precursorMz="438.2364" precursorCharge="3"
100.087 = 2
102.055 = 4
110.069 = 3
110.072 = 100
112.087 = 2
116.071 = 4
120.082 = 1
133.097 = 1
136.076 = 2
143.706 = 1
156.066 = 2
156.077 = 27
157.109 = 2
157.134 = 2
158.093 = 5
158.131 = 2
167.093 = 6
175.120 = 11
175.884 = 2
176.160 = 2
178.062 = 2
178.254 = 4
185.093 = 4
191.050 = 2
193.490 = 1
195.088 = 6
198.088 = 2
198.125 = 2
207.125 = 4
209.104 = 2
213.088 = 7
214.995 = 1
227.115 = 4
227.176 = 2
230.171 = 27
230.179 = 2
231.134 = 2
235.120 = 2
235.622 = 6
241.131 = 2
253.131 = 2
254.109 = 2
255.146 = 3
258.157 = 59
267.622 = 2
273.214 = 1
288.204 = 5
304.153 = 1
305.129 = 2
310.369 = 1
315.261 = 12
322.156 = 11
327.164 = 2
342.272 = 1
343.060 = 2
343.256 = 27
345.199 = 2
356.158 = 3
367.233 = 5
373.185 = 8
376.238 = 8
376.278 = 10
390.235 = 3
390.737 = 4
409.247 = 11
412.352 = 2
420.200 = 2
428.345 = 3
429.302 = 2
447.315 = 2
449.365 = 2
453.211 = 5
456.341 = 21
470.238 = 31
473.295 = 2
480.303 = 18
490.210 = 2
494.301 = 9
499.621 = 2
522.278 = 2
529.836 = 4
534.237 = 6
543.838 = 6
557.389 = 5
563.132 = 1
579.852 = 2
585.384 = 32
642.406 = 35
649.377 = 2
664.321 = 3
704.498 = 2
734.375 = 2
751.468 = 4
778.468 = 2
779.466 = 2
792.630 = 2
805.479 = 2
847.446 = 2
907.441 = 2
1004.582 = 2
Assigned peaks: 175.120 = y1 +R; 322.156 = y2 +M(+15.99); 534.237 = y4 +PD; 267.622 = y4²⁺; 343.256 = b1 +(+229.16)-I; 456.341 = b2 +L; 585.384 = b3 +Q(+0.98); 642.406 = b4 +G; 779.466 = b5 +H; 390.235 = b5²⁺; 157.109 = y1-H2O; 158.093 = y1-NH3; 258.157 = y2-CH4SO; 305.129 = y2-NH3; 373.185 = y3-CH4SO; 470.238 = y4-CH4SO; 235.622 = y4-CH4SO²⁺; 664.321 = y6-CH4SO; 315.261 = a1; 428.345 = a2; 557.389 = a3; 751.468 = a5; 167.093 = internal GH-CO; 185.093 = internal PD-CO; 195.088 = internal GH; 207.125 = internal HP-CO; 213.088 = internal PD; 235.120 = internal HP; 110.072 = imm H; 112.087 = imm R-NH3; 230.171 = intact tag
ID: (+229.16)-ILQ(+0.98)GHPDM(+15.99)R
Posterior probability: 0.99
Next best: n/a
Elemental formula: C53[13C]4H94N15[15N]O17S; Precursor mass error: +5.0 ppm; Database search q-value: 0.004; Protein match: Transketolase domain protein (Dhaf_4745, B8FYY8); Location: 98-106; Observed mass: 1311.687 Da

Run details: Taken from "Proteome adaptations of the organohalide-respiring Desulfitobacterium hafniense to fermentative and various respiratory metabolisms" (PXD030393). The origin of the sample is Desulfitobacterium hafniense DCB-2. The sample: strain: DCB-2; material: cells; extract: OFF-Gel peptide fraction; fraction: 04. Proteins were subjected to digestion with trypsin. How were the spectra acquired? On Orbitrap Fusion Lumos, using HCD.